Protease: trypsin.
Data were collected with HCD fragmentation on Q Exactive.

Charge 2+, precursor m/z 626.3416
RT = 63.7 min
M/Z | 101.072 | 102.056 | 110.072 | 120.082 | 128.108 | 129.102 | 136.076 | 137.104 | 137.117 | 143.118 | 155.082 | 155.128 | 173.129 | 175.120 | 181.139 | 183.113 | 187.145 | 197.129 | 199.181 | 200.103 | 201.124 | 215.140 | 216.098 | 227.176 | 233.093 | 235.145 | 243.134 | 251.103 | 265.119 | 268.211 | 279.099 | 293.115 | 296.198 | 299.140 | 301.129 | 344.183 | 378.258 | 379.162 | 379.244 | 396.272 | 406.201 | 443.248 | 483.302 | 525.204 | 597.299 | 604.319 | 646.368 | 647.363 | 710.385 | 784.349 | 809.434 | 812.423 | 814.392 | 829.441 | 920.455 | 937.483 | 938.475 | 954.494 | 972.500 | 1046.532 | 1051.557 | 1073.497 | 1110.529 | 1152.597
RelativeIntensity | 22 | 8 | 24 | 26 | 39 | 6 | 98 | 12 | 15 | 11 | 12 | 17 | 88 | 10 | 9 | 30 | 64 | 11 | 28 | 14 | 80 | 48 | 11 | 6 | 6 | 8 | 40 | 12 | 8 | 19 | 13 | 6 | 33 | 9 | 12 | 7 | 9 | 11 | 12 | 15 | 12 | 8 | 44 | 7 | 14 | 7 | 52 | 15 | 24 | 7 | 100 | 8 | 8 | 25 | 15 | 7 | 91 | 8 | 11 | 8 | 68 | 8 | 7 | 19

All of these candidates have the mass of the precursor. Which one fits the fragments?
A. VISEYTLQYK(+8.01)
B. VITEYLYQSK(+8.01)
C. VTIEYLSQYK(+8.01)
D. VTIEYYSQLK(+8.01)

The answer is D. A count of matched b and y ions gives 2 for A, 6 for B, 8 for C and 11 for D.

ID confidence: secure, 99%
Fragment assignments: 155.128 [y1], 268.211 [y2], 396.272 [y3], 483.302 [y4], 646.368 [y5], 809.434 [y6], 938.475 [y7], 1051.557 [y8], 1152.597 [y9], 201.124 [b2], 443.248 [b4], 137.117 [y1-H2O], 378.258 [y3-H2O], 379.244 [y3-NH3], 920.455 [y7-H2O], 183.113 [b2-H2O], 296.198 [b3-H2O], 173.129 [a2], 187.145 [int(TI-CO)], 197.129 [int(TI-H2O)], 215.140 [int(TI)], 216.098 [int(SQ)], 233.093 [int(YS-H2O)], 243.134 [int(IE)], 251.103 [int(YS)], 265.119 [int(EY-CO)], 293.115 [int(EY)], 344.183 [int(TIE)], 379.162 [int(YSQ)], 406.201 [int(IEY)], 101.072 [imm(Q)], 102.056 [imm(E)], 136.076 [imm(Y)]